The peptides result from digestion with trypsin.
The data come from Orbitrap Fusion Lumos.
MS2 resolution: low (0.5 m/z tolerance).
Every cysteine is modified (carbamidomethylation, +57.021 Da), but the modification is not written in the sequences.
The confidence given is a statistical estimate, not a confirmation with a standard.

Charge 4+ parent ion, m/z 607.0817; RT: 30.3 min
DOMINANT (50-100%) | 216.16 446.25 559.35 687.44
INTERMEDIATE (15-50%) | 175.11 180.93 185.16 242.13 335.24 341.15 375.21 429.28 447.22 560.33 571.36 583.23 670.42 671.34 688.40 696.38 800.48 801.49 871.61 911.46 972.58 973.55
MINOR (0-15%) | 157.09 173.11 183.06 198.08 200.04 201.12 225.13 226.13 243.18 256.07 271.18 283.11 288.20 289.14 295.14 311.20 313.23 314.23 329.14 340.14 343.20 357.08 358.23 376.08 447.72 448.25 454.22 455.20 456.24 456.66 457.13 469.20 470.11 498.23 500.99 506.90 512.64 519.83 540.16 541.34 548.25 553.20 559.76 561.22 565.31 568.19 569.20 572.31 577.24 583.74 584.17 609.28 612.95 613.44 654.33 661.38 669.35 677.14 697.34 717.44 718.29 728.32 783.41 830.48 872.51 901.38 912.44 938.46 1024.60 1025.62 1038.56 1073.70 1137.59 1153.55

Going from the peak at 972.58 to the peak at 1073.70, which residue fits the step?
The gap comes to 101.12. The residue that fits is threonine (T), residue mass 101.05.

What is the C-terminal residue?
Arginine, symbol R.

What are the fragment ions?
- y1, 175.11
- y2, 288.20
- y3, 375.21
- y4, 446.25
- y5, 559.35
- y6, 687.44
- y7, 800.48
- y8, 871.61
- y9, 972.58
- y10, 1073.70
- b2, 216.16
- b3, 329.14
- b5, 571.36
- b8, 911.46
- b8^2+, 456.24
- b9, 1024.60
- b10, 1153.55
- b11^2+, 612.95
- b12^2+, 677.14
- y1-18, 157.09
- y2-17, 271.18
- y3-17, 358.23
- y6-18, 669.35
- y6-17, 670.42
- b2-18, 198.08
- b3-18, 311.20
- y4-17 or a4, 429.28
- y3 isotope, 376.08
- y4 isotope, 447.22
- b5 isotope, 572.31
- y6 isotope, 688.40
- y7 isotope, 801.49
- y8 isotope, 872.51
- b8 isotope, 912.44
- y9 isotope, 973.55
- b9 isotope, 1025.62

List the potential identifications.
1) SQLKNPQDIEAQTTALQIASLR (confidence 0.99)